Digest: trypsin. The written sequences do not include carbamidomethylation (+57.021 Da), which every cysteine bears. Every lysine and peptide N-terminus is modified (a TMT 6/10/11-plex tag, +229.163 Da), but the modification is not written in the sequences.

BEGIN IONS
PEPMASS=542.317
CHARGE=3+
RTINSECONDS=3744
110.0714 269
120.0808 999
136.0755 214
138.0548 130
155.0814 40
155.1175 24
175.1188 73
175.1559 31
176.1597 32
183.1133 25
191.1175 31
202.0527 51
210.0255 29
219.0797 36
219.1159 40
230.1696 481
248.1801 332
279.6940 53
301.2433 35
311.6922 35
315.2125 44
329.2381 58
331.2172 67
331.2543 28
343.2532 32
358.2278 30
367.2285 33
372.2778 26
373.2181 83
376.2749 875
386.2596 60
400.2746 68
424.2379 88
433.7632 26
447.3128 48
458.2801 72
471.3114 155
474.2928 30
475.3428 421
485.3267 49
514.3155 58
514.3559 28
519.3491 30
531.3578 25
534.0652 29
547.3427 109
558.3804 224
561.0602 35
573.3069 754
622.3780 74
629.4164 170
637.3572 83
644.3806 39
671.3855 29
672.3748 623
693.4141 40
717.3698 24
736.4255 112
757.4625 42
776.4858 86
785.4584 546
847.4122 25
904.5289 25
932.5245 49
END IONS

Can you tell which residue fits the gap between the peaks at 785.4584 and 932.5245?
The spacing comes out at 147.0661. That corresponds to phenylalanine (F), residue mass 147.0684.

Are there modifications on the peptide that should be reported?
Yes, it bears oxidation on M8.

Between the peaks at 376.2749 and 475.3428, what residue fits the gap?
The two peaks differ by 99.0679; this matches valine (V), residue mass 99.0684.

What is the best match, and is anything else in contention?
VEDVLFAM[Oxidation]VK
Confidence: 99%

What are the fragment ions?
- 120.0808: F immonium
- 376.2749: y1
- 573.3069: b3
- 672.3748: b4
- 785.4584: b5
- 230.1696: cleaved tag
- 475.3428: y2
- 558.3804: y3-CH4SO
- 629.4164: y4-CH4SO
- 776.4858: y5-CH4SO
- 622.3780: y3
- 458.2801: b2
- 329.2381: b1
- 279.6940: y3-CH4SO^2+
- 932.5245: b6
- 757.4625: a5
- 693.4141: y4
- 644.3806: a4
- 219.0797: internal AM[Oxidation]
- 311.6922: y3^2+
- 301.2433: a1
- 904.5289: a6

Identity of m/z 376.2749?
m/z 376.2749 corresponds to y1, i.e. the last residue (K), charge 1+.

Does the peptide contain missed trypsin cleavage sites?
None were missed.